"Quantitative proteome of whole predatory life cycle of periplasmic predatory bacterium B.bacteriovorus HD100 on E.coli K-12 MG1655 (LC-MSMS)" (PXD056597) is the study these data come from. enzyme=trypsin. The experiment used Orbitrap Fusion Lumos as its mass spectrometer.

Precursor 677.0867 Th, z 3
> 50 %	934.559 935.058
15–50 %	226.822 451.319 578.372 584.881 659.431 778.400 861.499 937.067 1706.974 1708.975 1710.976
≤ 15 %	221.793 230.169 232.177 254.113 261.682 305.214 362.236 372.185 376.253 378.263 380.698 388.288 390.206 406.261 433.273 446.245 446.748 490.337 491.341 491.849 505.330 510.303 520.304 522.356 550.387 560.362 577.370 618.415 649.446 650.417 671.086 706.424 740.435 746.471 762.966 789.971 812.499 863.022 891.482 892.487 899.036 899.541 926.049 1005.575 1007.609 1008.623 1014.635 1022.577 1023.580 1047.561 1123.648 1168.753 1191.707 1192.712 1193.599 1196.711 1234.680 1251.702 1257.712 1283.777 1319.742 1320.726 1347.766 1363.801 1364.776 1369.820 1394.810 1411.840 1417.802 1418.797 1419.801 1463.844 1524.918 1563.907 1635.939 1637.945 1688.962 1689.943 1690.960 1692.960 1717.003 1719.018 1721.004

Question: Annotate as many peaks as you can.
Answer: 451.319 -> y1 +K(tmtpro), 550.387 -> y2 +V, 491.849 -> y3++ +K(tmtpro), 1168.753 -> y5 +GE, 584.881 -> y5++, 1283.777 -> y6 +D, 1411.840 -> y7 +Q, 706.424 -> y7++, 1524.918 -> y8 +L, 762.966 -> y8++, 812.499 -> y9++ +V, 406.261 -> b1 +(tmtpro)-T, 505.330 -> b2 +V, 618.415 -> b3 +L, 746.471 -> b4 +Q, 861.499 -> b5 +D, 1047.561 -> b7 +GE, 740.435 -> b8++ +K(tmtpro), 789.971 -> b9++ +V, 1394.810 -> y7-NH3, 378.263 -> a1, 671.086 -> precursor-H2O+++, 305.214 -> tag ion

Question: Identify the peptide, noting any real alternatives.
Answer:
* (tmtpro)-TVLQDGEK(tmtpro)VK(tmtpro) - secure, 99%

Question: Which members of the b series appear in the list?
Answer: b1, b2, b3, b4, b5, b7, b8 and b9.